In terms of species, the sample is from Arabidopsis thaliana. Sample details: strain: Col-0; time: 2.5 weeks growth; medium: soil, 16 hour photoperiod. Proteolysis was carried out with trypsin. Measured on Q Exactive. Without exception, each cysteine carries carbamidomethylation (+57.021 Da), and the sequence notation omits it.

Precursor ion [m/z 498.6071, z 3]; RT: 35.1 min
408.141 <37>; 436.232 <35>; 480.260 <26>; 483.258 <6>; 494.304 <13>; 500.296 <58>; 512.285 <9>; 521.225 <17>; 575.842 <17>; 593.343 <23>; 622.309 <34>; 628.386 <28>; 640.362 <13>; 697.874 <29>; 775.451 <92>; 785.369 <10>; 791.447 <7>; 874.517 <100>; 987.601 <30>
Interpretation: VDEYIVFKPLDR (confidence 0.99)
Formula: C70H108N16O20
Matched intensity: 75%
Backbone bonds with an ion: 8 of 11
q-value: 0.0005
Peak annotations:
m/z 500.30: y4
m/z 628.39: y5
m/z 775.45: y6
m/z 874.52: y7
m/z 987.60: y8
m/z 494.30: y8^2
m/z 575.84: y9^2
m/z 640.36: y10^2
m/z 697.87: y11^2
m/z 483.26: y4-NH3
m/z 408.14: internal DEY
m/z 521.23: internal DEYI